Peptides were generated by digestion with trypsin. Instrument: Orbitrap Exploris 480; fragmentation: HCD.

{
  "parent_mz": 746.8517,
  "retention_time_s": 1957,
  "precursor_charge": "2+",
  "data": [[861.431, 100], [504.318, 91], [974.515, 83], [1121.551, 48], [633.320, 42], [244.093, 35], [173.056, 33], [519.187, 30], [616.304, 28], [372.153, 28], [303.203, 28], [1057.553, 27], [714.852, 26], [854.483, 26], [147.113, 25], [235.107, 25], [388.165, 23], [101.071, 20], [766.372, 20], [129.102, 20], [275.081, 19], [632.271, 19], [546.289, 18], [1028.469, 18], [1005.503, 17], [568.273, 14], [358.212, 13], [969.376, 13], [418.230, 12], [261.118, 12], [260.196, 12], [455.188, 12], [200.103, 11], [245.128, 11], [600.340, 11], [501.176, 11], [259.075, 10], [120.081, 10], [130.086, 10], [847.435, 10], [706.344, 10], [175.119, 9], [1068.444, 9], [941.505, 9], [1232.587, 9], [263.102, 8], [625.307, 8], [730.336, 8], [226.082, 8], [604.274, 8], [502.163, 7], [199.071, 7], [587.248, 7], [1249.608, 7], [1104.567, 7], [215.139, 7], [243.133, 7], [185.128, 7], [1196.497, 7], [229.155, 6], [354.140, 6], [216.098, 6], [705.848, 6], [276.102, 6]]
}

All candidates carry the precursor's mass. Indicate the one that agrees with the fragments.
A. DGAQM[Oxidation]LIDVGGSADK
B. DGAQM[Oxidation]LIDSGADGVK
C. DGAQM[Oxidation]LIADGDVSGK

B, sequence DGAQM[Oxidation]LIDSGADGVK.

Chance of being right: 99%
Marked peaks:
imm Q: 101.071
y1-18: 129.102
y1-17: 130.086
y1: 147.113
b2: 173.056
int. AQ: 200.103
a3: 216.098
b3-18: 226.082
y2-17: 229.155
b3: 244.093
int. QM[Oxidation]: 276.102
y3: 303.203
b4-18: 354.140
b4: 372.153
y4: 418.230
b5-64: 455.188
b5-18: 501.176
b5-17: 502.163
b5: 519.187
y6: 546.289
b6-64: 568.273
a6: 604.274
y12^2: 625.307
b6: 632.271
y7: 633.320
parent-64^2: 714.852
y8-18: 730.336
y9: 861.431
y10: 974.515
y11-64: 1057.553
y11: 1121.551
y12-17: 1232.587
y12: 1249.608
Likely also present: C[Carbamidomethyl]NLVSAGPLGSM[Oxidation]AAK, 2+, precursor 746.37. Ions: b2 275.081, b3 388.165, y9 847.435, y11 1005.503, y12 1104.567